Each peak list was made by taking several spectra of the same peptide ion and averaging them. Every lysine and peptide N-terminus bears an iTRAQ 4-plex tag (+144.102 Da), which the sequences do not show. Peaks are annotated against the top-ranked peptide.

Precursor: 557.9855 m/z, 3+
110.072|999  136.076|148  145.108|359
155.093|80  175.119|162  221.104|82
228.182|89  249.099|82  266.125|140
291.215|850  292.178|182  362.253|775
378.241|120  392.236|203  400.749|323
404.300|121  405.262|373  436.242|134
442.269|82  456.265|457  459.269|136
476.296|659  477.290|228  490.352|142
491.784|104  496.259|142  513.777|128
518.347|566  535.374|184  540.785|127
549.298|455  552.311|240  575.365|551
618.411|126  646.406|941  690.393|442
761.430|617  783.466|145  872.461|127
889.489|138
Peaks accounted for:
y1: 291.215
y2: 362.253
y3: 476.296
y4: 575.365
y5: 690.393
y6: 761.430
y7: 889.489
y8++: 513.777
b1: 292.178
b2: 405.262
b3: 518.347
b4: 646.406
b5: 783.466
b5++: 392.236
b6++: 456.265
b7++: 491.784
b8++: 549.298
y3-NH3: 459.269
y7-NH3: 872.461
y7-H2O++: 436.242
b8-NH3++: 540.785
a3: 490.352
a4: 618.411
p-NH3+++: 552.311
int QH: 266.125
immonium H: 110.072
intact tag: 145.108
Proposed peptide: FLLQHQADVNAK
Est. probability: 99%
Elemental formula: C70[13C]6H122N20[15N]2O20
Monoisotopic mass: 1670.9348 Da

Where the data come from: The specimen is from Plasmodium falciparum. The technique used to fragment the peptides was HCD.